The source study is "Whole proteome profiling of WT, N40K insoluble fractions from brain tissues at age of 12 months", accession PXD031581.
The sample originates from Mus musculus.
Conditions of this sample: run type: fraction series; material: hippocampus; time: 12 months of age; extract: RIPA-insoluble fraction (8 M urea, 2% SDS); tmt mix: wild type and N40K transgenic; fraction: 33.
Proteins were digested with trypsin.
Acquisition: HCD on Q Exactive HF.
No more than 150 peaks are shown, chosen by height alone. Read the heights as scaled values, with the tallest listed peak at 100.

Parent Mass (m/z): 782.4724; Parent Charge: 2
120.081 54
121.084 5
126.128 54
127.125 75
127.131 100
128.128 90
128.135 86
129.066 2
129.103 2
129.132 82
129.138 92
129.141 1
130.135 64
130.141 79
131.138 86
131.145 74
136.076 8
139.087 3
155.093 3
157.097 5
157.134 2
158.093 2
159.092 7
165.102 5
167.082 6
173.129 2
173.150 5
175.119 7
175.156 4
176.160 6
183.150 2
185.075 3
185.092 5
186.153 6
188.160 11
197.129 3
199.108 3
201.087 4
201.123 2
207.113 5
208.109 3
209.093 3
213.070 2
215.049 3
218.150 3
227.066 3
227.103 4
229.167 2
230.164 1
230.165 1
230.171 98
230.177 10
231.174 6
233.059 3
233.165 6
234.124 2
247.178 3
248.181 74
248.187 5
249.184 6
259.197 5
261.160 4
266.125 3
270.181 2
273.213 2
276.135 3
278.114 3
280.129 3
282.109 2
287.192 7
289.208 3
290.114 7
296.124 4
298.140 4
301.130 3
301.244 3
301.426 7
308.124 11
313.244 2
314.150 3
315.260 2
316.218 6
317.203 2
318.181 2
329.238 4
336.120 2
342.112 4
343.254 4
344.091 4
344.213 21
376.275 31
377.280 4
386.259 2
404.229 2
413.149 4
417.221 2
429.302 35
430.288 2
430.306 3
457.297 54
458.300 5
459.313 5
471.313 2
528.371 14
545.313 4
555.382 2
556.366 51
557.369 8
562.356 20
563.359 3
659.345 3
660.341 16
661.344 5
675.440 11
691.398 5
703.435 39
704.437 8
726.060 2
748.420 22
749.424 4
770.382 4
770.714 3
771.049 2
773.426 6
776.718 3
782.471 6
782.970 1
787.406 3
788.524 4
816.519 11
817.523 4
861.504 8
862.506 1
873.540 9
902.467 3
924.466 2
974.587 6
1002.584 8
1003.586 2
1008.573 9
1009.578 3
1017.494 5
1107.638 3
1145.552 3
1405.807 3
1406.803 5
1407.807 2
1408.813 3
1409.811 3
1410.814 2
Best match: [TMT6plex]-GGLVFIGEWK[TMT6plex]
Conf.: 99%
Formula: C70[13C]8H120N14[15N]2O17; Calculated mass: 1562.9226 Da; Precursor mass error: +4.9 ppm; Intensity explained: 78%; Bonds covered: 9 of 9; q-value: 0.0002; Protein: Mannosyl-oligosaccharide 1,2-alpha-mannosidase IB (Man1a2, P39098); Location: 440-449; Species: Mus musculus; Precursor neutral mass: 1562.930 Da; Residues the ladder does not order: none
What each peak is:
m/z 376.275: y1
m/z 562.356: y2
m/z 691.398: y3
m/z 748.420: y4
m/z 861.504: y5
m/z 1008.573: y6
m/z 1107.638: y7
m/z 287.192: b1
m/z 344.213: b2
m/z 457.297: b3
m/z 556.366: b4
m/z 703.435: b5
m/z 816.519: b6
m/z 873.540: b7
m/z 1002.584: b8
m/z 259.197: a1
m/z 316.218: a2
m/z 429.302: a3
m/z 528.371: a4
m/z 675.440: a5
m/z 788.524: a6
m/z 974.587: a8
m/z 782.471: precursor(2+)
m/z 233.165: int. FI-CO
m/z 261.160: int. FI
m/z 270.181: int. GLV
m/z 318.181: int. FIG
m/z 120.081: immonium F
m/z 159.092: immonium W
m/z 230.171: tag ion
m/z 126.128: reporter ion
m/z 127.125: reporter ion
m/z 127.131: reporter ion
m/z 128.128: reporter ion
m/z 128.135: reporter ion
m/z 129.132: reporter ion
m/z 129.138: reporter ion
m/z 129.141: reporter ion
m/z 130.135: reporter ion
m/z 130.141: reporter ion
m/z 131.138: reporter ion
m/z 131.145: reporter ion
m/z 121.084: immonium F isotope
m/z 231.174: tag ion isotope
m/z 377.280: y1 isotope
m/z 430.306: a3 isotope
m/z 458.300: b3 isotope
m/z 557.369: b4 isotope
m/z 563.359: y2 isotope
m/z 704.437: b5 isotope
m/z 749.424: y4 isotope
m/z 782.970: precursor(2+) isotope
m/z 817.523: b6 isotope
m/z 862.506: y5 isotope
m/z 1003.586: b8 isotope
m/z 1009.578: y6 isotope